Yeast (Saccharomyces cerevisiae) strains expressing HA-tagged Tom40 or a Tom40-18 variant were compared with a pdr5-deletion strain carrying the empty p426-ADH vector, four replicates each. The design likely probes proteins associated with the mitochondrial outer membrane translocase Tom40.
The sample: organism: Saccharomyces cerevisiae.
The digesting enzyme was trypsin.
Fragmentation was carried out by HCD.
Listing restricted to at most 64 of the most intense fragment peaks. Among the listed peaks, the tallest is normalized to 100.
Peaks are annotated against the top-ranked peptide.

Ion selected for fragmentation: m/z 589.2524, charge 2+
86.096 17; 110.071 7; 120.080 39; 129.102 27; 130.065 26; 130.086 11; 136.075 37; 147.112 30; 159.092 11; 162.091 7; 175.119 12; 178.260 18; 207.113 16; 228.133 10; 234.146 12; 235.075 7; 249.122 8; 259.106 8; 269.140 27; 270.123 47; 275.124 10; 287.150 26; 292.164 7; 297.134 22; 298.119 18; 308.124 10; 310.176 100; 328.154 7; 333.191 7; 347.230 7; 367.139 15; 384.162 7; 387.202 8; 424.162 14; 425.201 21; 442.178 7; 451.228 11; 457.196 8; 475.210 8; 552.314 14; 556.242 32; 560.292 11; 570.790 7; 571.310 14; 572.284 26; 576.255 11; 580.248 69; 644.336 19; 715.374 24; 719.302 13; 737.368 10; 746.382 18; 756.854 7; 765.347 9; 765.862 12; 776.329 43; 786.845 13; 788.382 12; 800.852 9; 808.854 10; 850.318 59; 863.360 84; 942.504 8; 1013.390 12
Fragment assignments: 129.102: y1-H2O, 130.086: y1-NH3, 136.075: Imm-Y, 147.112: y1, 159.092: Imm-W, 287.150: a2, 292.164: y2-H2O, 297.134: b2-H2O, 298.119: b2-NH3, 308.124: int SGY, 310.176: y2, 384.162: b3-H2O, 425.201: y3, 442.178: b4-NH3, 556.242: y4, 580.248: parent-H2O^2+, 719.302: y5, 776.329: y6, 850.318: b7-H2O, 863.360: y7, 1013.390: b8-H2O
Candidate sequences:
1) QWSGYMDYK: confident
Chemical formula: C54H72N12O16S
Precursor mass error: -0.6 ppm
Explained intensity: 52%
Backbone bonds with an ion: 7 of 8
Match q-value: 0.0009
Residues the ladder does not order: Q1-W2